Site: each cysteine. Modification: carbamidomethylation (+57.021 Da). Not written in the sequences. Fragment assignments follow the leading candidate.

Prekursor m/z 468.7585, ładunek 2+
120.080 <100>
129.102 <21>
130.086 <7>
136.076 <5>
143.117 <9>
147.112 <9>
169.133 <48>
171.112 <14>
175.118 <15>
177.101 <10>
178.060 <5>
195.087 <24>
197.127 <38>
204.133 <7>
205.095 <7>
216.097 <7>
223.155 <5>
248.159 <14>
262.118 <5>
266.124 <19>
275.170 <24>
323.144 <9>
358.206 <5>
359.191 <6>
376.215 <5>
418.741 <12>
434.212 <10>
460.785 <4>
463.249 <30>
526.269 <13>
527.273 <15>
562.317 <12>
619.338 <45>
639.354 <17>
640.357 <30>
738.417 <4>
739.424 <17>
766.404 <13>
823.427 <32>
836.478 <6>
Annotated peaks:
147.11 → y1
248.16 → y2
376.22 → y3
463.25 → y4
562.32 → y5
619.34 → y6
766.40 → y7
823.43 → y8
171.11 → b2
129.10 → y1-H2O
130.09 → y1-NH3
358.21 → y3-H2O
359.19 → y3-NH3
143.12 → a2
177.10 → internal GF-CO
205.10 → internal GF
216.10 → internal SQ
262.12 → internal GFG
120.08 → imm F
Match: LGFGVSQTK, 99%
Modifications: none
Mass error: -5.5 ppm
Intensity explained: 52%
Backbone bonds with an ion: 8 of 8
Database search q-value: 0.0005
Taxon: Mus musculus
Order not shown by the fragments: none

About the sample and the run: In terms of species, the sample is from Mus musculus. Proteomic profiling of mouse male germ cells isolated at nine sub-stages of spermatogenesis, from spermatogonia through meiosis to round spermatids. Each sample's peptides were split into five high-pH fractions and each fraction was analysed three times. Digestion of the proteins employed trypsin. Mass spectrometer Q Exactive HF, fragmentation HCD.